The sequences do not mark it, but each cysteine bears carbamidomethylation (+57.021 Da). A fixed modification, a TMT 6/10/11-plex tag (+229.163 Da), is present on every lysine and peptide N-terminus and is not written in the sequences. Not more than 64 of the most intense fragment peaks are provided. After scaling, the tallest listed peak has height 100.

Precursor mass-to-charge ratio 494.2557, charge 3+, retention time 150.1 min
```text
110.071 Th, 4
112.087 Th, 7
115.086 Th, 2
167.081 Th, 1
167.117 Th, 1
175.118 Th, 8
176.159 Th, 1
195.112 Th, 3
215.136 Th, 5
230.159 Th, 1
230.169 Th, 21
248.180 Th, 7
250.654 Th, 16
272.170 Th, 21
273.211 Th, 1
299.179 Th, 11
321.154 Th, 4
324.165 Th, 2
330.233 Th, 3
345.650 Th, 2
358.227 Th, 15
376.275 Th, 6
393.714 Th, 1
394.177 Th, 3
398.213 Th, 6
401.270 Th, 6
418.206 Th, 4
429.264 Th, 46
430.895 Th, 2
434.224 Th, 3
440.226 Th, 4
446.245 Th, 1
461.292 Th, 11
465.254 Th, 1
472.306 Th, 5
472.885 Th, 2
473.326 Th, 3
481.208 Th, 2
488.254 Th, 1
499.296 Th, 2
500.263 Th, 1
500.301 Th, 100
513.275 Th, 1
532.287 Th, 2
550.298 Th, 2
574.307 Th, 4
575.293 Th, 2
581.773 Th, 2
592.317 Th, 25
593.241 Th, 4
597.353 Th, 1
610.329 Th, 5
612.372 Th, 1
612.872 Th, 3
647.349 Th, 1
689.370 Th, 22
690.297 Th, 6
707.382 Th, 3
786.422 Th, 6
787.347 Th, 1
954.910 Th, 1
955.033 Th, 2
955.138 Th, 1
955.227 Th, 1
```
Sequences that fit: {"QAAPPPPPGS(ph)PR": "99%"}
Modified residues: phosphorylation on S10; Molecular formula: C60[13C]4H103N17[15N]O20P; Calculated monoisotopic mass: 1479.7438 Da; Precursor error: +1.0 ppm; Share of listed intensity explained: 72%; Bonds covered: 9 of 11; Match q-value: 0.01; Precursor neutral mass: 1479.745 Da; Residues the ladder does not order: P8-S10
Peaks accounted for:
- 500.301: b(3)
- 429.264: b(2)
- 592.317: y(6)-H3PO4
- 689.370: y(7)-H3PO4
- 230.169: whole tag
- 272.170: y(2)
- 358.227: b(1)
- 175.118: y(1)
- 112.087: Imm-R-NH3
- 398.213: y(4)-H3PO4
- 786.422: y(8)-H3PO4
- 401.270: a(2)
- 690.297: y(6)
- 472.306: a(3)
- 593.241: y(5)
- 195.112: PP internal
- 330.233: a(1)
- 394.177: y(7)^2+
- 345.650: y(6)^2+
- 787.347: y(7)
- 513.275: y(11)-H3PO4^2+
- 488.254: prec-H2O^3+
- 393.714: y(8)-H3PO4^2+
- 167.117: PP-CO internal
- 597.353: b(4)

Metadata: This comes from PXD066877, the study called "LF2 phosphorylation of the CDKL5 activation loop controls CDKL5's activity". The sample originates from Chlamydomonas reinhardtii. Sample details: method: TMT 6-plex, Q Exactive Plus. Digest: trypsin. Precursors were fragmented using HCD.